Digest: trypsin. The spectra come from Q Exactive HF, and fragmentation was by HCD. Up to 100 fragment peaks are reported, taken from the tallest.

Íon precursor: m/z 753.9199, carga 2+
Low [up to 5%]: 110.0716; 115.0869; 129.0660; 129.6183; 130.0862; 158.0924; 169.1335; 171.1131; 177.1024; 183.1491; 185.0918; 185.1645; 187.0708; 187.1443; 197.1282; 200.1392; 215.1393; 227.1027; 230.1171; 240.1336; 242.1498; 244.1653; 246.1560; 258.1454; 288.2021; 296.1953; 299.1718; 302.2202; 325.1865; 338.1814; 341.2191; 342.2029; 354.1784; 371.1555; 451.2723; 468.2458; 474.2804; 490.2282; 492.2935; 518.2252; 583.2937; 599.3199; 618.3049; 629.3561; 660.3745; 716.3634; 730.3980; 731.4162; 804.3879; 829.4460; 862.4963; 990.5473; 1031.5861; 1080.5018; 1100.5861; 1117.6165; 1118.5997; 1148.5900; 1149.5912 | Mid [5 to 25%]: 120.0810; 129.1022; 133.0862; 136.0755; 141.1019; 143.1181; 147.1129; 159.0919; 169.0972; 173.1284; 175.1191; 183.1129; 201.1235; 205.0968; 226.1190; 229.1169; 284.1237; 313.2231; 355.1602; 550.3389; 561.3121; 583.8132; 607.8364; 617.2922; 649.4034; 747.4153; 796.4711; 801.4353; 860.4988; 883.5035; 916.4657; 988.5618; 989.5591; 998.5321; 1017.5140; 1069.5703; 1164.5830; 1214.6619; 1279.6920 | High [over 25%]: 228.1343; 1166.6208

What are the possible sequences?
GAVLPADSFVVLYR (0.99)

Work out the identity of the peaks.
120.0810: Imm-F | 129.0660: b2 | 136.0755: Imm-Y | 141.1019: int(PA-28) | 143.1181: int(AV-28) | 158.0924: y1-17 | 169.0972: int(PA) | 171.1131: int(AV) | 175.1191: y1 | 187.0708: int(AD) | 200.1392: a3 | 228.1343: b3 | 284.1237: int(PAD) | 313.2231: a4 | 338.1814: y2 | 341.2191: b4 | 371.1555: int(PADS) | 518.2252: int(PADSF) | 550.3389: y4 | 583.8132: y10^2+ | 617.2922: int(PADSFV) | 649.4034: y5 | 796.4711: y6 | 883.5035: y7 | 998.5321: y8 | 1069.5703: y9 | 1149.5912: y10-17 | 1166.6208: y10